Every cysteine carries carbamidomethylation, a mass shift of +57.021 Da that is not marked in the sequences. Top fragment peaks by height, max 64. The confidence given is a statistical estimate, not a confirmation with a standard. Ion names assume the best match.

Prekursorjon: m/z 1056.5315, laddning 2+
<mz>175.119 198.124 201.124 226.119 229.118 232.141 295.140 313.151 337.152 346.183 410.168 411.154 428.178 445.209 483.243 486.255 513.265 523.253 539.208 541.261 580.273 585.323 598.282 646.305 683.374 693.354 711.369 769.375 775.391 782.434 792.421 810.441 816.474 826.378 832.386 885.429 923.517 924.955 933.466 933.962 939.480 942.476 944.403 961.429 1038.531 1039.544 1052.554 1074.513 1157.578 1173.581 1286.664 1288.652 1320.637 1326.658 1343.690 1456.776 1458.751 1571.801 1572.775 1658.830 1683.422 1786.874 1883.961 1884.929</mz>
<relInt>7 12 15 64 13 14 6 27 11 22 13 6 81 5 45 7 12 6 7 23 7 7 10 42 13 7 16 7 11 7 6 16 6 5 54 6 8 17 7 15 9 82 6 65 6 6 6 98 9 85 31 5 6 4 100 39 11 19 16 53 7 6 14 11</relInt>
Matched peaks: 175.119 y1; 232.141 y2; 346.183 y3; 483.243 y4; 646.305 y5; 832.386 y6; 961.429 y7; 1074.513 y8; 1173.581 y9; 1286.664 y10; 1343.690 y11; 1456.776 y12; 1571.801 y13; 1658.830 y14; 1786.874 y15; 942.476 y16++; 229.118 b2; 541.261 b5; 769.375 b7; 939.480 b9; 944.403 y7-NH3; 1326.658 y11-NH3; 885.429 y15-NH3++; 933.466 y16-H2O++; 933.962 y16-NH3++; 523.253 b5-H2O; 201.124 a2; 513.265 a5; 198.124 int. PQ-CO; 226.119 int. PQ; 295.140 int. PQS-H2O; 313.151 int. PQS; 428.178 int. PQSD; 598.282 int. PQSDLG
Sequence: VEPQSDLGLVIEWYHNGR 0.99
Molecular formula: C95H142N26O29

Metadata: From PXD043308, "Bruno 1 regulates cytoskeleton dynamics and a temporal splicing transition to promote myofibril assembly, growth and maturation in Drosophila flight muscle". The sample is from Drosophila melanogaster. Sample conditions: material: flight muscle. The peptides come from proteins digested with trypsin. MS/MS on Q Exactive HF, fragmentation by HCD.